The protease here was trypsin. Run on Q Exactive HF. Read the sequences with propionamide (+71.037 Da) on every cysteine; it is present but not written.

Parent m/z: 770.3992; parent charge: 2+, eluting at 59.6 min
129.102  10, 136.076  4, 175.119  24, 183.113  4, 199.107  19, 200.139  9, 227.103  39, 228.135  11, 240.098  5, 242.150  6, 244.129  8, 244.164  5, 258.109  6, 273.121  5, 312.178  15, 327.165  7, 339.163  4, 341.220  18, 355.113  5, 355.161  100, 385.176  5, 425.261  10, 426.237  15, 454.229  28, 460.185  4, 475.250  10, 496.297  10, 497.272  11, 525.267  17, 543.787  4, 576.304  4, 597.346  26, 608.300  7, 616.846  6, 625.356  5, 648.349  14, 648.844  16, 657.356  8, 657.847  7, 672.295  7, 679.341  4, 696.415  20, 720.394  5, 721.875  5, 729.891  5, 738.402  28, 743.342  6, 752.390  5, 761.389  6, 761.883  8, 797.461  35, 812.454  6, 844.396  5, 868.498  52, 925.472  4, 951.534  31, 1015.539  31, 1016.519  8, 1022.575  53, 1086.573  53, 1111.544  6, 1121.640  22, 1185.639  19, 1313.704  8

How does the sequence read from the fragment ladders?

The 2+ precursor ion, m/z 770.3992, has neutral mass 1538.784 Da.

y series from the C-terminal end, starting value H2O + H+ (19.018):
y1 175.119: +156.101 = R
y2 312.178: +137.059 = H
y3 425.261: +113.083 = L/I
y4 496.297: +71.036 = A
y5 597.346: +101.049 = T
y6 696.415: +99.069 = V
y7 797.461: +101.046 = T
y8 868.498: +71.037 = A
y9 1015.539: +147.041 = M(+15.99)
y10 1086.573: +71.034 = A
y11 1185.639: +99.066 = V
y12 1313.704: +128.065 = Q
Step from the final y ion to the whole peptide (MH+): 226.09 = a gap, perhaps E + P

Starting from a proton (1.007), the b series reads from the N-terminus:
b2 227.103: +226.096 = a gap, perhaps E + P
b3 355.161: +128.058 = Q
b4 454.229: +99.068 = V
b5 525.267: +71.038 = A
b6 672.295: +147.028 = M(+15.99)
b7 743.342: +71.047 = A
b8 844.396: +101.054 = T

Combined: <226.096>QVAM[+15.9949]ATVTALHR. These steps give only the mass of each gap. Each L may be isoleucine.

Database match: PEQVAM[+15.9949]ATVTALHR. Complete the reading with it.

226.096 = PE (calculated 226.095)
Total: 1538.788 Da calculated, 1538.784 Da from the precursor.

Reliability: 0.99
Fragment assignments:
* 175.119 = y1
* 199.107 = a2
* 200.139 = int. QV-CO
* 227.103 = b2
* 228.135 = int. QV
* 240.098 = int. EQ-H2O
* 258.109 = int. EQ
* 312.178 = y2
* 327.165 = a3
* 355.161 = b3
* 425.261 = y3
* 426.237 = y8-NH3++
* 454.229 = b4
* 496.297 = y4
* 497.272 = a5
* 525.267 = b5
* 543.787 = y10++
* 597.346 = y5
* 608.300 = b6-CH4SO
* 625.356 = y12-CH4SO++
* 648.349 = y12-H2O++
* 648.844 = y12-NH3++
* 657.356 = y12++
* 672.295 = b6
* 679.341 = b7-CH4SO
* 696.415 = y6
* 721.875 = y13++
* 738.402 = parent-CH4SO++
* 743.342 = b7
* 761.389 = parent-H2O++
* 761.883 = parent-NH3++
* 797.461 = y7
* 844.396 = b8
* 868.498 = y8
* 951.534 = y9-CH4SO
* 1015.539 = y9
* 1022.575 = y10-CH4SO
* 1086.573 = y10
* 1121.640 = y11-CH4SO
* 1185.639 = y11
* 1313.704 = y12